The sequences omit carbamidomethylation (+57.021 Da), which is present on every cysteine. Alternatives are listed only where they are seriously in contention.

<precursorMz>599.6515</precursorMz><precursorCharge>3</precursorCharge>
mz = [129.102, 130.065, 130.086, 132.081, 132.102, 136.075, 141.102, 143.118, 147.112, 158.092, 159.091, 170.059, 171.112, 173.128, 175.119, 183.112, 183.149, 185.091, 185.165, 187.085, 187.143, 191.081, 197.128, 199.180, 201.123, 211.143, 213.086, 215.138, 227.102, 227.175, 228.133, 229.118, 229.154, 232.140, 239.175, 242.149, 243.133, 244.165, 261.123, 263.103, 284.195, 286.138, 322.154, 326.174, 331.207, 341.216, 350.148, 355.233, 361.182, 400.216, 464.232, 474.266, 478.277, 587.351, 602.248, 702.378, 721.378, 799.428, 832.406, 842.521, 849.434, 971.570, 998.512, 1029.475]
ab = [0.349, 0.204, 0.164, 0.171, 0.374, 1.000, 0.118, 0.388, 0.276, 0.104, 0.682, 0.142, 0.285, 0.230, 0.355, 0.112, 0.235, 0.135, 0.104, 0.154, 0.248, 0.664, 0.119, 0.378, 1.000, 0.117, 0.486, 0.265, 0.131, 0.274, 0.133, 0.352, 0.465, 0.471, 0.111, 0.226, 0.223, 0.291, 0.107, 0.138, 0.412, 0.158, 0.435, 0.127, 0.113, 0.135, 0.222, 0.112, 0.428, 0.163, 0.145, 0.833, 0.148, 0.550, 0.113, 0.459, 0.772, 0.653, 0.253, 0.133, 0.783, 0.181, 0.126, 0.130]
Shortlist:
- IGIIGGSGLDDPDILEGR	confident
Modified residues: none
Chemical formula: C77H129N21O28
Calculated monoisotopic mass: 1795.9316 Da
Bonds covered: 10 of 17
Protein's organism: Danio rerio
Precursor neutral mass: 1795.933 Da
Order not shown by the fragments: I1-G2, I4-L9
Fragment annotation: y4 474.266, y7 799.428, y5 587.351, y2 232.140, y6 702.378, y3 361.182, b3 284.195, a2 143.118, y1 175.119, b2 171.112, y7++ 400.216, internal GLD 286.138, internal GIIG 341.216, internal IGG 228.133, y9 1029.475, b11 998.512, y1-NH3 158.092

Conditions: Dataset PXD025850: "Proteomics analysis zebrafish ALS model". Taxon: Danio rerio. Sample details: material: whole larvae; time: 6 days post fertilization. Peptides were produced with trypsin as the protease. Tandem mass spectra were obtained on Q Exactive.